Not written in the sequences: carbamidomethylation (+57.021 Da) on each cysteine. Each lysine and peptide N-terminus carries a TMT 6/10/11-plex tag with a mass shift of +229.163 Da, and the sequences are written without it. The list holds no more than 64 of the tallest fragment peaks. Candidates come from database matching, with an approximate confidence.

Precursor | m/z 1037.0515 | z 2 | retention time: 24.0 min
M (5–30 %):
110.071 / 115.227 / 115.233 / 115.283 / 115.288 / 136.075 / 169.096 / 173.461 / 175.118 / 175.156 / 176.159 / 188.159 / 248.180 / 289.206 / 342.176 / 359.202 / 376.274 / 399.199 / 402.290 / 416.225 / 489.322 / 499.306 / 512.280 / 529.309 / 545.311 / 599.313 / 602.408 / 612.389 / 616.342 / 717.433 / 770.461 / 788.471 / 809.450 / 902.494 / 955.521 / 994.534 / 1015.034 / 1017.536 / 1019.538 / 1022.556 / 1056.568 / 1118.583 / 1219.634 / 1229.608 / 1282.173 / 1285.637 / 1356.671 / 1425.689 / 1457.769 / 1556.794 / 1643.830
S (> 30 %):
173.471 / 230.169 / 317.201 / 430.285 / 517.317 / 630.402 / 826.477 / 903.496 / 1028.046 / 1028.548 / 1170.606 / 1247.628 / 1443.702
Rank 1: SISISADNTEPLSLGPSR
Assignment confidence: 0.99
Modifications: only the fixed ones | Monoisotopic mass: 2072.0953 Da | Explained intensity: 79% | Protein match: Uncharacterized protein (CTHT_0033770, G0S5V6) | Measured neutral mass: 2072.088 Da | Order taken from the database: P11-L12, P16-S17
Ions assigned: 175.118 [y1], 359.202 [y3], 416.225 [y4], 529.309 [y5], 616.342 [y6], 826.477 [y8], 955.521 [y9], 1056.568 [y10], 1170.606 [y11], 1285.637 [y12], 1356.671 [y13], 1443.702 [y14], 1556.794 [y15], 1643.830 [y16], 317.201 [b1], 430.285 [b2], 517.317 [b3], 630.402 [b4], 717.433 [b5], 788.471 [b6], 903.496 [b7], 1017.536 [b8], 1118.583 [b9], 1247.628 [b10], 1457.769 [b12], 342.176 [y3-NH3], 399.199 [y4-NH3], 512.280 [y5-NH3], 599.313 [y6-NH3], 809.450 [y8-NH3], 1425.689 [y14-H2O], 499.306 [b3-H2O], 612.389 [b4-H2O], 770.461 [b6-H2O], 1229.608 [b10-H2O], 289.206 [a1], 402.290 [a2], 489.322 [a3], 602.408 [a4], 1219.634 [a10], 1028.046 [precursor-H2O(2+)], 1028.548 [precursor-NH3(2+)], 230.169 [intact tag]

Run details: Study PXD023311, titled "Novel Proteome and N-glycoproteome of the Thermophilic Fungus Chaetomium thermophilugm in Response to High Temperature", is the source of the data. Species: Thermochaetoides thermophila. Sample conditions: strain: CGMCC 3.17990; material: mycelium; medium: CCM medium; time: 3 days growth; temperature: 30, 50 and 55 °C mixed in one TMT set; fraction: 3. Proteins were subjected to digestion with trypsin. The fragmentation method was HCD, and the measurements were made on Q Exactive Plus.